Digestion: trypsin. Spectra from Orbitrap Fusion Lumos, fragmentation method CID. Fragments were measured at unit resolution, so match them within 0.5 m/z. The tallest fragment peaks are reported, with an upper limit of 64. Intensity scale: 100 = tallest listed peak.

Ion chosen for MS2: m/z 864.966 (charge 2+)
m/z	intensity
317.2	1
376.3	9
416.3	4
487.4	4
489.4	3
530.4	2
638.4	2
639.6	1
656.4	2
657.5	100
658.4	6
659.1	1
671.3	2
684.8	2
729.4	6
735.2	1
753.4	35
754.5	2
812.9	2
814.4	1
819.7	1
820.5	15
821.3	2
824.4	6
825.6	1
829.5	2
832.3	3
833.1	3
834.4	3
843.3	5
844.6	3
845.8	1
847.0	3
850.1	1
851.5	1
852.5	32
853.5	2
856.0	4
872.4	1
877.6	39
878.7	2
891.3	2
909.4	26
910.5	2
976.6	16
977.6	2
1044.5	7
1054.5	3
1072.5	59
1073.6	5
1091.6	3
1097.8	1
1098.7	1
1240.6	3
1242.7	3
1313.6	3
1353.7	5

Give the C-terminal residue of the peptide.
K, lysine.

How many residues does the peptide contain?
It contains 12 residues.

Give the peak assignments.
376.3: y1 +K(tmt), 489.4: y2 +L, 657.5: y4 +PA, 820.5: y5 +Y, 877.6: y6 +G, 976.6: y7 +V, 1091.6: y8 +D, 1242.7: y9 +C(triox), 1313.6: y10 +A, 317.2: b1 +(tmt)-S, 416.3: b2 +V, 487.4: b3 +A, 753.4: b5 +C(triox)D, 852.5: b6 +V, 909.4: b7 +G, 1072.5: b8 +Y, 1240.6: b10 +PA, 1353.7: b11 +L, 834.4: b6-18, 1054.5: b8-18, 824.4: a6, 1044.5: a8, 856.0: p-18(2+), 658.4: y4 isotope, 754.5: b5 isotope, 821.3: y5 isotope, 853.5: b6 isotope, 878.7: y6 isotope, 910.5: b7 isotope, 977.6: y7 isotope

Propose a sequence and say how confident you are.
(tmt)-SVAC(triox)DVGYPALK(tmt)
Chance of being right: 90%